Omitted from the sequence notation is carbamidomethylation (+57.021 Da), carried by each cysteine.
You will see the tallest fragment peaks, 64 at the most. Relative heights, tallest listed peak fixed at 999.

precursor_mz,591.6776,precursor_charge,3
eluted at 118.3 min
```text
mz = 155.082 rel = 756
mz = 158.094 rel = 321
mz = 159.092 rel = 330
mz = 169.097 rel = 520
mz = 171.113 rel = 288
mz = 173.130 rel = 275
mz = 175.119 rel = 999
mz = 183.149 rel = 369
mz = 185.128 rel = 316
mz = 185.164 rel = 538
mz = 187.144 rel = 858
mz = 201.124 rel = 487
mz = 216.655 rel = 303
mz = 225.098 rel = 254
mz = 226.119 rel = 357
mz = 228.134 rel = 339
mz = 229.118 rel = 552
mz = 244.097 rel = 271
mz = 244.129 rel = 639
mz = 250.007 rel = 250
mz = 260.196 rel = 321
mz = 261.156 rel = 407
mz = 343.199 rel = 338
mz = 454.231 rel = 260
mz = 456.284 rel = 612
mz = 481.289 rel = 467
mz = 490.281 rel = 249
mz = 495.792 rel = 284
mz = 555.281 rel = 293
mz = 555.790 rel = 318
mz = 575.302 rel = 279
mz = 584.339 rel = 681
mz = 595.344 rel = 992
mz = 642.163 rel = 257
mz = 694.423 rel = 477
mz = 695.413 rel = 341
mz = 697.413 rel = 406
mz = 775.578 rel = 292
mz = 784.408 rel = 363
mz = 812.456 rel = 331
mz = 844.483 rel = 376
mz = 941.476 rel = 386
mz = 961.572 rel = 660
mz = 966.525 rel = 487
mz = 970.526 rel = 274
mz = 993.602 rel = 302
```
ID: KDVIQLDPGLVYTALK
Estimated probability: 99%
Runners-up: -
Elemental formula: C82H137N19O24 | Calculated monoisotopic mass: 1772.0084 Da | Mass error: +1.5 ppm | Cleavages seen: 8 of 15 | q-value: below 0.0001 | Source protein: Substrate-binding region of ABC-type glycine betaine transport system: QATfamily (Rmet_0800, Q1LQ90) | Location: 206-221 | Organism: Cupriavidus metallidurans | Stretches of unproven order: K1-D2, L6-D7, P8-G9, L10-V11, Y12-A14, L15-K16
Matched peaks: 226.12 = b2-H2O; 244.13 = b2; 260.20 = y2; 343.20 = b3; 454.23 = QLDP internal; 456.28 = b4; 481.29 = y9(2+); 584.34 = b5; 595.34 = y5; 812.46 = b7; 961.57 = y9; 966.53 = b9

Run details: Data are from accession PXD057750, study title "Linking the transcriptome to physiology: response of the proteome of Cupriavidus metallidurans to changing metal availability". The material is from Cupriavidus metallidurans CH34. Recorded for this sample: medium: Tris-buffered mineral salt medium with sodium gluconate. Proteins were subjected to digestion with trypsin. Recorded with HCD fragmentation (instrument: Orbitrap Exploris 480).